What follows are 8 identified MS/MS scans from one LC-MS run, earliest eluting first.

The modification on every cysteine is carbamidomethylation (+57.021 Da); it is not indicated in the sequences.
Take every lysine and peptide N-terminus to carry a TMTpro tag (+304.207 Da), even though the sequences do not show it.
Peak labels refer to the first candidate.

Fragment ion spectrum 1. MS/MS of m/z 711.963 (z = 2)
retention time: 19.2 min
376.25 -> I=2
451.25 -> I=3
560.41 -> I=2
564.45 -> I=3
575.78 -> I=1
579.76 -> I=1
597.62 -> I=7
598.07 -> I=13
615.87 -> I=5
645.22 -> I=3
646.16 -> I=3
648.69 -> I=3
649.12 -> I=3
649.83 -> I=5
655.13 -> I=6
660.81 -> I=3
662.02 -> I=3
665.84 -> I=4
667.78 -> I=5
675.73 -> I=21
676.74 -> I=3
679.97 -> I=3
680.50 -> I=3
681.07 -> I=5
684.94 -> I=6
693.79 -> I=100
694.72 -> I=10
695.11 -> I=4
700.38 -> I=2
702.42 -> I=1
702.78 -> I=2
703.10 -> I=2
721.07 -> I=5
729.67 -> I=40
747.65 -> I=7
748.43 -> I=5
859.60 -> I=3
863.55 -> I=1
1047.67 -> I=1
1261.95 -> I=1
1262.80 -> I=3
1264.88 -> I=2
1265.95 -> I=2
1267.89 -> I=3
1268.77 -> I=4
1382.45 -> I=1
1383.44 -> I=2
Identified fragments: 376.25 is b1, 451.25 is y1, 560.41 is b3, 564.45 is y2, 675.73 is b4, 676.74 is b4 isotope, 859.60 is b6
Candidates: {"AALDAIIK": 0.90}
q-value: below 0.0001

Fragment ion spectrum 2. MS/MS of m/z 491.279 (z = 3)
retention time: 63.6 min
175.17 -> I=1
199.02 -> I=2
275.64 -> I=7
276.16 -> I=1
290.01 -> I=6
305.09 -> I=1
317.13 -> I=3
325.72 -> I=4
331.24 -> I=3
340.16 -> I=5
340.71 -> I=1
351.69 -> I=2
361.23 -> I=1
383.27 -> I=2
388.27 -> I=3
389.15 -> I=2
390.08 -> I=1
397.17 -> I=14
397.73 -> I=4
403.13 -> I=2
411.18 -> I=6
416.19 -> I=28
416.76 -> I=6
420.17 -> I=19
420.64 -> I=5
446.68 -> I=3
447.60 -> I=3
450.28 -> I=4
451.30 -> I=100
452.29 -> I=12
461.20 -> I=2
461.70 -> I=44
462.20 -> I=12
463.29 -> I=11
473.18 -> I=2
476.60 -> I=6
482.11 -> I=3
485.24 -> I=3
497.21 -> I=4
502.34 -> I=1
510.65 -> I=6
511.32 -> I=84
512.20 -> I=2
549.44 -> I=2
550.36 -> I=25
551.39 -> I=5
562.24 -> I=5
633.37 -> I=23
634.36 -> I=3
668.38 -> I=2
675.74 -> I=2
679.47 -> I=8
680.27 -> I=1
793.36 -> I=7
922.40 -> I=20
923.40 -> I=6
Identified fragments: 275.64 is y2++, 340.16 is y3++, 397.17 is b4++, 420.17 is y4++, 451.30 is y1, 452.29 is y1 isotope, 461.70 is b5++, 511.32 is b6++, 550.36 is y2, 551.39 is y2 isotope, 562.24 is b2, 633.37 is b3, 634.36 is b3 isotope, 679.47 is y3, 793.36 is b4, 922.40 is b5, 923.40 is b5 isotope
Candidates: {"WAACEVK": 0.99}
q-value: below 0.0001; Protein: Uncharacterized protein (KY5_4983, A0A291QE63); Location: 66-72

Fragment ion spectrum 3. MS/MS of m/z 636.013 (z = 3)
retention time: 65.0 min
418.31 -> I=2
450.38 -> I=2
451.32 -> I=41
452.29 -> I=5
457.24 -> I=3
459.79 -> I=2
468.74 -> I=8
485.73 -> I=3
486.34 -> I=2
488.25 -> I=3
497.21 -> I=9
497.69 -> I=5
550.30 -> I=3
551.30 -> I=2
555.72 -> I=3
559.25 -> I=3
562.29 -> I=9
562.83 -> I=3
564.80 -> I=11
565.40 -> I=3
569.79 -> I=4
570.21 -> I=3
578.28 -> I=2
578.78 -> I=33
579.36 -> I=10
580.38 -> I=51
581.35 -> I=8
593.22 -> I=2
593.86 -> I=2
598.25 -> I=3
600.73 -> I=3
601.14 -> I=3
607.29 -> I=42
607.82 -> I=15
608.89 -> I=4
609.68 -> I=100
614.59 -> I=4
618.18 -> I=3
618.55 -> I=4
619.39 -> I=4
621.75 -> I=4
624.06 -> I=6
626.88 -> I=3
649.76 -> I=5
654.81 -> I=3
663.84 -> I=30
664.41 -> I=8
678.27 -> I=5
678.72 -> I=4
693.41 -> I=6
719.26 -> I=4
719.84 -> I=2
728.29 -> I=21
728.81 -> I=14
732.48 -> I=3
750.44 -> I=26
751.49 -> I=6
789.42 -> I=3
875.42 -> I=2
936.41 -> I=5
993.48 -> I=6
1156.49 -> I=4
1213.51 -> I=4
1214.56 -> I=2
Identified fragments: 418.31 is b1, 451.32 is y1, 452.29 is y1 isotope, 457.24 is y5++, 468.74 is b6++, 485.73 is y6++, 497.21 is b7++, 559.25 is y7++, 562.29 is y2-H2O, 578.78 is b8++, 580.38 is y2, 581.35 is y2 isotope, 607.29 is b9++, 663.84 is b10++, 693.41 is y3, 728.29 is b11++, 732.48 is y4-H2O, 750.44 is y4, 751.49 is y4 isotope, 789.42 is b5, 936.41 is b6, 993.48 is b7, 1156.49 is b8, 1213.51 is b9, 1214.56 is b9 isotope
Candidates: {"LADGQM[Oxidation]GYGLEK": 0.99}
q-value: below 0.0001

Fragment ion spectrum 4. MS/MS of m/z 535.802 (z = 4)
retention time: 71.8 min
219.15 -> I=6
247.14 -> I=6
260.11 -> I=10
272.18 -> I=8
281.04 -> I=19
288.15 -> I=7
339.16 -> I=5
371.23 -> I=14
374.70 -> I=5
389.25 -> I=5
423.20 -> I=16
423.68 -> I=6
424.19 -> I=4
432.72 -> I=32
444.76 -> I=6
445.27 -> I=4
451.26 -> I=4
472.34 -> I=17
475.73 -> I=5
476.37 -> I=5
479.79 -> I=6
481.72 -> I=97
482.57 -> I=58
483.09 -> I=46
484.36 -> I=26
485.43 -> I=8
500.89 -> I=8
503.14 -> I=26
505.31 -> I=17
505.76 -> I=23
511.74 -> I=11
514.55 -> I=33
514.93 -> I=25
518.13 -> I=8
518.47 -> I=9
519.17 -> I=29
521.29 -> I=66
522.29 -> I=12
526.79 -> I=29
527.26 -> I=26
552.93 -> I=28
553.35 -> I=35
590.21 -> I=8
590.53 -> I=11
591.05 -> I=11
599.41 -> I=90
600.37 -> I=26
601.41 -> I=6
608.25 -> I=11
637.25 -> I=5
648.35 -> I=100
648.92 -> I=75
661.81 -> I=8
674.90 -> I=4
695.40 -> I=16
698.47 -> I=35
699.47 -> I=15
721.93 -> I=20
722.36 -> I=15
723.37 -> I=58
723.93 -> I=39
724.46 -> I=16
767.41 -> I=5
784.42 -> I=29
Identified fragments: 272.18 is y2, 371.23 is y3, 432.72 is b9+++, 481.72 is b10+++, 483.09 is y12+++ or y8-H2O++, 484.36 is y4, 485.43 is y4 isotope, 514.93 is b11+++, 521.29 is b2, 522.29 is b2 isotope, 553.35 is b12+++, 599.41 is y5, 600.37 is y5 isotope, 608.25 is b3, 648.35 is b9++, 674.90 is y11++, 695.40 is b4, 698.47 is y6, 699.47 is y6 isotope, 721.93 is b10++, 723.37 is y12++
Candidates: {"TDSSPLRPHFVDLVPR": 0.99}
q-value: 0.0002; Protein: Viral protein TPX (KY5_3329c, A0A291QA24); Location: 509-524

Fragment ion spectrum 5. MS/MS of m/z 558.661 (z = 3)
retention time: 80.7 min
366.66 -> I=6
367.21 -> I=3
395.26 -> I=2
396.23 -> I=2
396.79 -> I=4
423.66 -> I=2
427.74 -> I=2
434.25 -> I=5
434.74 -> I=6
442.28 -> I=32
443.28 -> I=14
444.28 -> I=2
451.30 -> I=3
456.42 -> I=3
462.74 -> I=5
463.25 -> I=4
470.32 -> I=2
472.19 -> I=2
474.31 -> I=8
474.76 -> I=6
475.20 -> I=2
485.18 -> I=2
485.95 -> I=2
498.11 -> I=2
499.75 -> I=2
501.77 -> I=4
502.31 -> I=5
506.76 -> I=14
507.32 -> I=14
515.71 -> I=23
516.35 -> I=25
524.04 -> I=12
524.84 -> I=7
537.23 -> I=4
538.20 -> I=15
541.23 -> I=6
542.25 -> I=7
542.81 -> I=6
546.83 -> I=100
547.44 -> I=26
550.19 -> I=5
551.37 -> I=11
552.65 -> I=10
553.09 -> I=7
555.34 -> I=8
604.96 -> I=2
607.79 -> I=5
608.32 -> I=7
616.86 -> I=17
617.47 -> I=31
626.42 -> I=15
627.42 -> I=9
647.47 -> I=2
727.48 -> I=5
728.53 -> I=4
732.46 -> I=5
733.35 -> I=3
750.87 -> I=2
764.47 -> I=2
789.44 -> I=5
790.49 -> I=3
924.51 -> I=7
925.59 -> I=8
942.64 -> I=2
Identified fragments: 442.28 is y4, 515.71 is b7-H2O++, 538.20 is y5-NH3, 551.37 is b8-H2O++, 552.65 is prec-H2O+++, 555.34 is y5, 616.86 is b9++, 626.42 is y6, 727.48 is y7, 732.46 is b3, 733.35 is b3 isotope, 789.44 is b4, 790.49 is b4 isotope, 942.64 is y10
Candidates: {"QIWGGTTALPGLR": 0.99}
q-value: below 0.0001

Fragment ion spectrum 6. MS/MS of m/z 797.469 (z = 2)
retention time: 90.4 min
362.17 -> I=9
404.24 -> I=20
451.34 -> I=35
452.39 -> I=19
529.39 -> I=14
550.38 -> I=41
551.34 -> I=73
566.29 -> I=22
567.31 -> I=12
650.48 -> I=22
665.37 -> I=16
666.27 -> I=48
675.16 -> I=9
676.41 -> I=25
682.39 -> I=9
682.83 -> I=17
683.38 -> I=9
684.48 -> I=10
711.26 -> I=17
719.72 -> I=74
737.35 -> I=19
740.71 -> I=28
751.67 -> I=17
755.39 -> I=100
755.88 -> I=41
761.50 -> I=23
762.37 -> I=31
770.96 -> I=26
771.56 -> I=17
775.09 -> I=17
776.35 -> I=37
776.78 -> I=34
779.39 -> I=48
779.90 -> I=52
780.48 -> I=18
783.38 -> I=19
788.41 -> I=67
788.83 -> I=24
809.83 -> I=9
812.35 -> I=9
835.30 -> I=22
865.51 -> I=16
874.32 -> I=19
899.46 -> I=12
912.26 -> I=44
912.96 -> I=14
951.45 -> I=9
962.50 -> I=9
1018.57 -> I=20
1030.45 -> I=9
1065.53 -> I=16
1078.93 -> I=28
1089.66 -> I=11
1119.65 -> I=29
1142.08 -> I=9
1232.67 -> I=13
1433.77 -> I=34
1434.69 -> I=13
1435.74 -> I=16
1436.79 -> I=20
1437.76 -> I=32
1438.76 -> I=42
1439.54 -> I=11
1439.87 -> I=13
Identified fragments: 362.17 is b1, 529.39 is y5, 788.41 is prec-H2O++, 865.51 is b6, 899.46 is y9, 1065.53 is b8, 1119.65 is y11, 1232.67 is y12
Candidates: {"GIGYGIAEALVAR": 0.90}
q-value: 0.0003; Protein: Putative short chain oxidoreductase (KY5_1079c, A0A291Q3M2); Location: 24-36

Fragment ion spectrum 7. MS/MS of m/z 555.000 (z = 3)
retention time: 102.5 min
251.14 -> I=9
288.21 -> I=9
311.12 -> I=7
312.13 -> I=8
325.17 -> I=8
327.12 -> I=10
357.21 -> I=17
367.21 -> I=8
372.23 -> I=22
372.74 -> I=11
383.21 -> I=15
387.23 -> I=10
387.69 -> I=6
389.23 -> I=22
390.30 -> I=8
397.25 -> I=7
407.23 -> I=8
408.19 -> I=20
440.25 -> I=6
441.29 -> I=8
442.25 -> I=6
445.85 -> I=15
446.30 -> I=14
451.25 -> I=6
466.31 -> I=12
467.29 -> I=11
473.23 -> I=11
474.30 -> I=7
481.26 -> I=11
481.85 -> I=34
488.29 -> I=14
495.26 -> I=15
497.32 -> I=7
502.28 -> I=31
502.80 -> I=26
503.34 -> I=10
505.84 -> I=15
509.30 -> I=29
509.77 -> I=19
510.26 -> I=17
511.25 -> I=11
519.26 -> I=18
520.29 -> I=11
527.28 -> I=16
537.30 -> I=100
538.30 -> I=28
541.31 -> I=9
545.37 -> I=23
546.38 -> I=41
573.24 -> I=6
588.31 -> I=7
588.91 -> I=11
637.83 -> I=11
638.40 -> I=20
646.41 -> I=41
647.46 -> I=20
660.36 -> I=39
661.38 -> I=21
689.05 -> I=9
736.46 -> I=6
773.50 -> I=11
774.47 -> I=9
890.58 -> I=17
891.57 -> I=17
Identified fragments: 288.21 is y2, 372.23 is y3-NH3 or b4++, 387.23 is y7++, 389.23 is y3, 488.29 is y4, 502.28 is b6++, 509.30 is y9++, 527.28 is y5-H2O, 545.37 is y5, 588.31 is b8++, 637.83 is b9++, 646.41 is b3, 647.46 is b3 isotope, 660.36 is y6, 661.38 is y6 isotope, 773.50 is y7, 890.58 is b5
Candidates: {"IDLPFIDGVTLR": 0.90}
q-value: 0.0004; Protein: Uncharacterized protein (KY5_8128c, A0A291QNK3); Location: 232-243

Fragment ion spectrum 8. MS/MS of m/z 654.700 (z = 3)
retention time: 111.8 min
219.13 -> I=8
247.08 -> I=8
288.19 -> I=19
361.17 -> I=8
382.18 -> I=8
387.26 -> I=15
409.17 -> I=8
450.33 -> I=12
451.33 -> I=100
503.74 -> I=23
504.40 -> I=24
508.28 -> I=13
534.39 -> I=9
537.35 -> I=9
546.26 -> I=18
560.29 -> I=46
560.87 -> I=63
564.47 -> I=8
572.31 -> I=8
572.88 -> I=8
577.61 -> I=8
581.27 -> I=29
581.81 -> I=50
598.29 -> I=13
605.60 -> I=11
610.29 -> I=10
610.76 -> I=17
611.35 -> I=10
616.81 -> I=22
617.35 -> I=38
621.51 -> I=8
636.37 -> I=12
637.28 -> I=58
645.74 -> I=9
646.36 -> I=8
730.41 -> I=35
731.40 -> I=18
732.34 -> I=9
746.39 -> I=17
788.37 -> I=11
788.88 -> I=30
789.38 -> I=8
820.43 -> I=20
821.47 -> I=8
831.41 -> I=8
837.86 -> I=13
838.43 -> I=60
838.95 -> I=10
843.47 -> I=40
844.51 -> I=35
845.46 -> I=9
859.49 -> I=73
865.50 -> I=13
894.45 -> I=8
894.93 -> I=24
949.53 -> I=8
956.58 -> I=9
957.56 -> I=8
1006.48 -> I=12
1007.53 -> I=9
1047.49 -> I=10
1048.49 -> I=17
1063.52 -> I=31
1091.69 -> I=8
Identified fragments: 288.19 is y2, 387.26 is y3, 560.29 is b7++, 564.47 is a3, 572.31 is y9++, 598.29 is y5-NH3, 616.81 is b8++, 730.41 is y6, 731.40 is y6 isotope, 788.88 is b11++, 820.43 is b5, 821.47 is b5 isotope, 838.43 is b12++, 843.47 is y7, 894.93 is b13++, 956.58 is y8, 1006.48 is b6, 1007.53 is b6 isotope
Candidates: {"TGELDWLLDDLVLR": 0.90}
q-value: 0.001; Protein: Roadblock/LAMTOR2 domain-containing protein (KY5_0538c, A0A291Q242); Location: 12-25

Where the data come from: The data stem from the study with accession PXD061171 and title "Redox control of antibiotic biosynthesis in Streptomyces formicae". The sample under study is from Streptomyces formicae. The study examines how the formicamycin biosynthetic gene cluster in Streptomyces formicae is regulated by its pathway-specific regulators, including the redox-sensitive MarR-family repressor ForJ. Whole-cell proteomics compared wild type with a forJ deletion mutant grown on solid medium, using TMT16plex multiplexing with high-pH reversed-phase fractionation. The protein sample was treated with trypsin for digestion. The mass spectrometer used was Orbitrap Eclipse, with CID as the fragmentation method. Low-resolution MS/MS; allow 0.5 m/z on fragment masses.